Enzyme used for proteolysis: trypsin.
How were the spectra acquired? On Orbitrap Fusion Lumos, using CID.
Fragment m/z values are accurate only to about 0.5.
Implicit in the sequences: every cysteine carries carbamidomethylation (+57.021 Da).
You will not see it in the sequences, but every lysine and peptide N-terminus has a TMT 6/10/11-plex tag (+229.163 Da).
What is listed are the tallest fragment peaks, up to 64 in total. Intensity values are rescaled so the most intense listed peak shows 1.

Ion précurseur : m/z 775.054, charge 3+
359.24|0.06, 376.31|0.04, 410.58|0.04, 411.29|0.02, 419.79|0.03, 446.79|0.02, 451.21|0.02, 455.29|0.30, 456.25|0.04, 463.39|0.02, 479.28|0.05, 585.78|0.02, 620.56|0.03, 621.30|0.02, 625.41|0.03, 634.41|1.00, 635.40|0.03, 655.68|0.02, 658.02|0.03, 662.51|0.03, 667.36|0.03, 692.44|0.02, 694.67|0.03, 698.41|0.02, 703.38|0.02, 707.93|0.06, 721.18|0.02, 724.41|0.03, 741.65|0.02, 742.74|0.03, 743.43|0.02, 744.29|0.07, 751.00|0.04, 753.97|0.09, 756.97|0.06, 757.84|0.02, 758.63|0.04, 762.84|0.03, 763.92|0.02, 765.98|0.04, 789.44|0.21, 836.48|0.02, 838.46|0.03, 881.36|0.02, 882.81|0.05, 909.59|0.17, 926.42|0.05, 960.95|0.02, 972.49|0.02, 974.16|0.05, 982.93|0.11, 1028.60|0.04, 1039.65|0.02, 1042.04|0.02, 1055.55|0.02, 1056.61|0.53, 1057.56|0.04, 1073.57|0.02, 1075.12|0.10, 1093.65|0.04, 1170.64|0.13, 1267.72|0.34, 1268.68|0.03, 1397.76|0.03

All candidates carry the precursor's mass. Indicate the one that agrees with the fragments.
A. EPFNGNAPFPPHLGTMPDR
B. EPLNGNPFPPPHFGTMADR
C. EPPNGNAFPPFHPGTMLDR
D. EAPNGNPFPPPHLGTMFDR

Answer: C

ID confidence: very high, 99%
Ions assigned:
b1 359.24
b7++ 455.29
y11++ 634.41
b4 667.36
y6 692.44
y12++ 707.93
b5 724.41
y13++ 743.43
y7 789.44
b6 838.46
b7 909.59
y8 926.42
b16++ 960.95
y18++ 982.93
a8 1028.60
b8-NH3 1039.65
y9-H2O 1055.55
b8 1056.61
b8 M+1 1057.56
y9 1073.57
b18++ 1075.12
y10 1170.64
y11 1267.72
y11 M+1 1268.68
b11 1397.76